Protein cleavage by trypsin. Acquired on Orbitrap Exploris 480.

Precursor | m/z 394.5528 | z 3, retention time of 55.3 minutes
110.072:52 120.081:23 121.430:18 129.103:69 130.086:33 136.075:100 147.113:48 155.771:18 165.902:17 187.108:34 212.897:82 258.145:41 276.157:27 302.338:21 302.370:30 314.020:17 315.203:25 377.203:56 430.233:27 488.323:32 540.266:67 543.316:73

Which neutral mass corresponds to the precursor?
(m/z − 1.00728) × 3 = 1180.637 Da.

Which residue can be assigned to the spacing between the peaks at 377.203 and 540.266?
The peaks are 163.063 apart, matching tyrosine (Y) with residue mass 163.063.

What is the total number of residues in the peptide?
A total of 10 residues.

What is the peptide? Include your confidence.
KSVIDVYTEK (99%)

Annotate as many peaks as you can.
- 136.075: immonium Y
- 543.316: b5
- 129.103: y1-18
- 540.266: y4
- 377.203: y3
- 147.113: y1
- 258.145: y2-18
- 187.108: internal SV
- 130.086: y1-17
- 276.157: y2
- 315.203: b3

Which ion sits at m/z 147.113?
The identity of the m/z 147.113 peak is y1: the last residue (K), charge 1+.

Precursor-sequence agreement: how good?
Calculation gives m/z 394.5519, hence an error of +2.2 ppm.